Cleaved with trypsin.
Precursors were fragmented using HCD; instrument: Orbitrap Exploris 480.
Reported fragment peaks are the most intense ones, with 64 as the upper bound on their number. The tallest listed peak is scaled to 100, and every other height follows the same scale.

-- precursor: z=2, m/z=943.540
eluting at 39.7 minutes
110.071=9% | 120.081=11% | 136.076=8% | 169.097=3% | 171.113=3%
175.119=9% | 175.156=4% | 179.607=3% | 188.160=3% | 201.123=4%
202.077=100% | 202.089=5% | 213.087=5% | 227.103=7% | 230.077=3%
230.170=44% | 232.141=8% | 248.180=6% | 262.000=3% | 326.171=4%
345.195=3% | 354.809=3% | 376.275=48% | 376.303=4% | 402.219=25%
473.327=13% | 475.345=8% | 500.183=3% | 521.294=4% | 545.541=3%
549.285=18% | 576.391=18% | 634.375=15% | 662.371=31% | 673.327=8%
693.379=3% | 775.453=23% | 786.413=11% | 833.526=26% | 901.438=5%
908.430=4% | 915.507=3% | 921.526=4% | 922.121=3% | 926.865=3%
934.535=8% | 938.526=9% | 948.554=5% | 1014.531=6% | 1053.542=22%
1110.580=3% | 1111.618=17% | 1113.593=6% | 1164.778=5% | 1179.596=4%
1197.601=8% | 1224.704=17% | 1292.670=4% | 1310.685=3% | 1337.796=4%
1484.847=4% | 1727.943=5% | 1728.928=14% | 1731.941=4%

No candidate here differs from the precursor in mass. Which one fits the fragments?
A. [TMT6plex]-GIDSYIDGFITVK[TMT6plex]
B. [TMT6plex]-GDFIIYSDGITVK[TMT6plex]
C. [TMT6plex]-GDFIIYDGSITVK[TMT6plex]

The answer is C. How many b and y ions match? 5 for A, 15 for B and 18 for C.

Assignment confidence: high
Ion assignments: 120.081: immonium F; 136.076: immonium Y; 201.123: SI internal; 230.170: tag ion; 376.275: y1; 402.219: b2; 475.345: y2; 521.294: a3; 549.285: b3; 576.391: y3; 634.375: a4; 662.371: b4; 775.453: b5; 833.526: y6; 934.535: precursor-H2O 2+; 938.526: b6; 948.554: y7; 1053.542: b7; 1110.580: b8; 1111.618: y8; 1179.596: b9-H2O; 1197.601: b9; 1224.704: y9; 1292.670: b10-H2O; 1310.685: b10; 1337.796: y10; 1484.847: y11